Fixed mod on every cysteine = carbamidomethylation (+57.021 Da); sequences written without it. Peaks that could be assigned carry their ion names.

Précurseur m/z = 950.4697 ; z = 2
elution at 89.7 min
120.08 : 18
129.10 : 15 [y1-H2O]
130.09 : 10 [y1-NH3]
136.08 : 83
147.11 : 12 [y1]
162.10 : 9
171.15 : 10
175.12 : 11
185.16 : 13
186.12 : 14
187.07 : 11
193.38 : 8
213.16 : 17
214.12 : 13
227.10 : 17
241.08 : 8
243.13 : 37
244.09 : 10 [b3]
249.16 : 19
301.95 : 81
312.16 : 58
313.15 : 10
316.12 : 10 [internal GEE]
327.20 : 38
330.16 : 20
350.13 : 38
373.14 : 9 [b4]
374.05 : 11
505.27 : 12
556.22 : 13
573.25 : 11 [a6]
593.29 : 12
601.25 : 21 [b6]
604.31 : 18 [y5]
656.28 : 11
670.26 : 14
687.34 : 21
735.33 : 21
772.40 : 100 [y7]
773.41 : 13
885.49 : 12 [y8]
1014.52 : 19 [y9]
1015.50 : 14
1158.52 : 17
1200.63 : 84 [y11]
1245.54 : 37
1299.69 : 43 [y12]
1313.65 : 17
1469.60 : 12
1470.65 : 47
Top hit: GGEEEVVSVELPAPSSWK
Probability correct: 99%
Precursor mass error: -0.7 ppm; Bond coverage: 9 of 17; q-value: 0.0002; From protein: Methyl-CpG-binding domain-containing protein 11 (MBD11, Q9LW00); Taxon: Arabidopsis thaliana; Precursor neutral mass: 1898.925 Da; Order taken from the database: G1-E3, E5-V6, S8-V9, P12-A13, P14-W17

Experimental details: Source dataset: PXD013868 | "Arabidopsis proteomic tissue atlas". Species: Arabidopsis thaliana. Atlas of the proteome and phosphoproteome of 30 tissues of Arabidopsis thaliana Col-0, with protein complex profiling by size-exclusion chromatography in leaf, flower and root, and a seed protein chase experiment with cycloheximide or MG132 over 8 to 24 h. Each sample was deeply fractionated offline, so runs are fractions of samples. Recorded for this sample: strain: Columbia-0; genotype: wild type. Digestion protease: trypsin. Instrument and fragmentation method: Q Exactive HF, HCD.